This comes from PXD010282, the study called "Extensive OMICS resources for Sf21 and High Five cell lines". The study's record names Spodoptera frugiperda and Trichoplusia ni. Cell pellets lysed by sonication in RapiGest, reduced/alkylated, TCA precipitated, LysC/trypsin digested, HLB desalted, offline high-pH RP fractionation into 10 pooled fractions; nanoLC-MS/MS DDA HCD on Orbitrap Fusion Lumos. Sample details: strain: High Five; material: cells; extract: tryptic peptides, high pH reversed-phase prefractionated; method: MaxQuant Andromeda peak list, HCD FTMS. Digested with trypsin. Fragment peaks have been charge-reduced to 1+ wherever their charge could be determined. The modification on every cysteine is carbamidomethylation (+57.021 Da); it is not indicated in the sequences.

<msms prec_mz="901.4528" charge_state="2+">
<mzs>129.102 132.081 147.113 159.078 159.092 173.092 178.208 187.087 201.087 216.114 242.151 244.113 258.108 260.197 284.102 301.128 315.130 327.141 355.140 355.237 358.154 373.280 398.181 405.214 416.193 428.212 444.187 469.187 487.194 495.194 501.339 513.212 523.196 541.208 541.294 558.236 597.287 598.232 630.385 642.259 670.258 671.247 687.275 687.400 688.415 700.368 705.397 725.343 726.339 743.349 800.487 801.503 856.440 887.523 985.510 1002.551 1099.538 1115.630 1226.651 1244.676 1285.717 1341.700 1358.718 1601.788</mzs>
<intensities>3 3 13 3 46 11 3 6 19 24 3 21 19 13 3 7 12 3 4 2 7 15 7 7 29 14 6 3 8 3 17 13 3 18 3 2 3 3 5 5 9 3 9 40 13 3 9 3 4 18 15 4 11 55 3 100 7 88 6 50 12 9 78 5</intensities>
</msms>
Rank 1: AEGWNELDSLGEQLIK
Estimated confidence: 0.99
Modifications: none; Elemental formula: C79H124N20O28; Intensity explained: 78%; Bond coverage: 14 of 15; Stretches of unproven order: A1-E2
Peak identities: y9+ 1002.55; y10+ 1115.63; y12+ 1358.72; y8+ 887.52; y11+ 1244.68; imm(W) 159.09; y6+ 687.40; a4+ 416.19; b2+ 201.09; b3+ 258.11; b5-NH3+ 541.21; y4+ 501.34; y3+ 373.28; y7+ 800.49; internal LGEQ 428.21; y2+ 260.20; y1+ 147.11; internal GEQ 315.13; a2+ 173.09; b6+ 687.28; b6-NH3+ 670.26; y12-NH3+ 1341.70; internal EGWN 487.19; internal GWN 358.15; internal WN 301.13; b4+ 444.19; y11-H2O+ 1226.65; y5+ 630.39; y1-H2O+ 129.10; y9-NH3+ 985.51; internal QL 242.15; internal QLI 355.24; b5+ 558.24